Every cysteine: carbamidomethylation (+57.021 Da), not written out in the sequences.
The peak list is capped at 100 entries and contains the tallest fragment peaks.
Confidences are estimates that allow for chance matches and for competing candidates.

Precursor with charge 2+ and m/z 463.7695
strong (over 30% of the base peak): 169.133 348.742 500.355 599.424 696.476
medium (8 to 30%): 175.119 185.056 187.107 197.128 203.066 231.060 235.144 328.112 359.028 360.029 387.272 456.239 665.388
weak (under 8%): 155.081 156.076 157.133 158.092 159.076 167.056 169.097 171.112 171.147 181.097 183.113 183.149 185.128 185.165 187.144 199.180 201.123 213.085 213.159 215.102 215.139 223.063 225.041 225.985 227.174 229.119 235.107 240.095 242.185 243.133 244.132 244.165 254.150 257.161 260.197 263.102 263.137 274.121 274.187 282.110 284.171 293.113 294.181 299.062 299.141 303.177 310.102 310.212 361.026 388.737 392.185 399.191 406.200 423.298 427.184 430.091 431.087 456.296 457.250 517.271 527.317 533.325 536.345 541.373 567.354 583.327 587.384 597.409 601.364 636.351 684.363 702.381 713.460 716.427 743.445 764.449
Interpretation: DDPVLIVR, 0.99
Mass error: +1.3 ppm
Intensity explained: 61%
Species: Aquifex aeolicus
Residues whose order the peaks leave open: none
Fragment assignments: 175.119 is y_1, 274.187 is y_2, 387.272 is y_3, 500.355 is y_4, 599.424 is y_5, 696.476 is y_6, 348.742 is y_6^2+, 231.060 is b_2, 328.112 is b_3, 427.184 is b_4, 158.092 is y_1-NH3, 257.161 is y_2-NH3, 310.102 is b_3-H2O, 203.066 is a_2, 169.133 is int PV-CO, 185.165 is int VL-CO, 197.128 is int PV, 199.180 is int LI-CO, 213.085 is int DP, 213.159 is int VL, 227.174 is int LI, 310.212 is int PVL, 423.298 is int PVLI

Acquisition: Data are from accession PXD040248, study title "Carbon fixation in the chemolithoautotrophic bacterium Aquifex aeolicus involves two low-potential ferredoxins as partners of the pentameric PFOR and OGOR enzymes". The sample was prepared from Aquifex aeolicus. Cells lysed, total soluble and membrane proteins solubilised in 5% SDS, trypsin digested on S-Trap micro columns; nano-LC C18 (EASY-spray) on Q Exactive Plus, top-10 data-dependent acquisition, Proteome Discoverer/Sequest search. Proteins were cut into peptides with trypsin. Which fragmentation method? HCD.